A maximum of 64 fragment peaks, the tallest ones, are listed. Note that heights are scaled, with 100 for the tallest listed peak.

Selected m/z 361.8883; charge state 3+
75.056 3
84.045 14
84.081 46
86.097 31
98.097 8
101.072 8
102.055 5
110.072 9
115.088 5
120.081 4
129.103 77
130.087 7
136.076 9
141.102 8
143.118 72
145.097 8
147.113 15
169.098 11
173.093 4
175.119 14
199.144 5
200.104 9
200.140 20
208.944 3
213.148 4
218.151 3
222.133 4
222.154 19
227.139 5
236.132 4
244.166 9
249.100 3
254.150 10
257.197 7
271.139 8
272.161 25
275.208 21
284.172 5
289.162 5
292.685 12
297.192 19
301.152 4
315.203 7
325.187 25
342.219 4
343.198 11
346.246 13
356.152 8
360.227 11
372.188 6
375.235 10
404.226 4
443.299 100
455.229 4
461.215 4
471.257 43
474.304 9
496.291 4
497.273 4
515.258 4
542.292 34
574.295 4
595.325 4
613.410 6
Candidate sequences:
#1 [+57.0215]-ITAQAVPAKK - more likely than not
Labelled peaks:
imm(Q-NH3): 84.045
imm(K-NH3): 84.081
imm(L/I): 86.097
imm(Q): 101.072
y_1-H2O: 129.103
y_1-NH3: 130.087
int PA-CO: 141.102
a_1: 143.118
int TA-CO: 145.097
y_1: 147.113
int PA: 169.098
int TA: 173.093
int AQ: 200.104
int AK: 200.140
y_4++: 222.154
a_2: 244.166
b_2-H2O: 254.150
y_2-H2O: 257.197
int AQA: 271.139
b_2: 272.161
y_2: 275.208
int PAK: 297.192
int TAQ: 301.152
a_3: 315.203
b_3-H2O: 325.187
b_3: 343.198
y_3: 346.246
int TAQA: 372.188
y_4: 443.299
b_4: 471.257
b_5: 542.292
y_6: 613.410

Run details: Species of origin: Burkholderia sp. H5.7(2011). The sample: strain: SRS-46; genome: SAMN08567954; material: cells; treatment: untreated (no uranium); dose: 0 µM uranium; time: 1 day; medium: 4 M medium with 0.04% yeast extract. The digest was prepared with trypsin. Acquired on Q Exactive.